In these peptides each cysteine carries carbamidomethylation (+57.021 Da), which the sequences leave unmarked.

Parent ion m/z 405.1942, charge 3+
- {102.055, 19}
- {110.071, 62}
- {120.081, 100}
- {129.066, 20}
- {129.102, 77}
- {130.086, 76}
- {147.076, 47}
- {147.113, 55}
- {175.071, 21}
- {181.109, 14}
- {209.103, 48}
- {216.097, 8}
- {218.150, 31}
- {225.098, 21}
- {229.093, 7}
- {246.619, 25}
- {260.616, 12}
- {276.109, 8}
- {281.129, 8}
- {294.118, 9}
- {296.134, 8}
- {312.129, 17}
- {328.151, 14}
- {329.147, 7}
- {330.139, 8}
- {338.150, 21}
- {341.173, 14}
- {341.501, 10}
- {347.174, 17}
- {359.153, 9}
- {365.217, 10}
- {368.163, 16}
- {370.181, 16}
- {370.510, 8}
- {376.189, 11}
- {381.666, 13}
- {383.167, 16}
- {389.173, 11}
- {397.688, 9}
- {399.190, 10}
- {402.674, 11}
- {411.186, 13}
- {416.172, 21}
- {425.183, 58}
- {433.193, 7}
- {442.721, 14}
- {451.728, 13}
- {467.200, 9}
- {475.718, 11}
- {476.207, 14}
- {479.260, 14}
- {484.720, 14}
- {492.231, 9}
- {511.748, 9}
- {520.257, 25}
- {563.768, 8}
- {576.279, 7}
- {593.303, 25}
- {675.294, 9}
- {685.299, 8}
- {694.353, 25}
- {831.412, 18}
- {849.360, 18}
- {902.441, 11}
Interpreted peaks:
ion	m/z
y1	147.113
y2	218.150
y3	365.217
y4	479.260
y5	593.303
y6	694.353
y7	831.412
y8	902.441
y8++	451.728
y9++	520.257
y9+++	347.174
y10++	563.768
b2	175.071
b3	312.129
b4	383.167
b5++	260.616
b7++	368.163
b8	849.360
b8++	425.183
y1-H2O	129.102
y1-NH3	130.086
y5-NH3	576.279
y8-H2O++	442.721
y9-NH3++	511.748
b3-H2O	294.118
b7-H2O++	359.153
a2	147.076
p-H2O+++	399.190
int. HA-CO	181.109
int. HA	209.103
int. TN	216.097
int. SH	225.098
int. NN	229.093
int. SHA	296.134
int. TNN	330.139
int. SHAH	433.193
int. HTNN	467.200
imm H	110.071
imm F	120.081
Top hit: SSHAHTNNFAK
ID confidence: 0.99
Chemical formula: C51H76N18O17 | Intensity explained: 75% | Protein match: Disintegrin and metalloproteinase domain-containing protein 23 (Adam23, Q9R1V7) | Protein positions: 314-324 | Organism: Mus musculus

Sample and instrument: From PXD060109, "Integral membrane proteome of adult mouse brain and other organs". The sample under study is from Mus musculus. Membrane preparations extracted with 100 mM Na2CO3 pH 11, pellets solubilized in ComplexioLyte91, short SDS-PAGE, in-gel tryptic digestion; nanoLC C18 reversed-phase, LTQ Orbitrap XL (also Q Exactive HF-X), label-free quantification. Sample details: genotype: wild type; material: forebrain; extract: integral membrane fraction (carbonate-extracted); time: adult. The protease here was trypsin.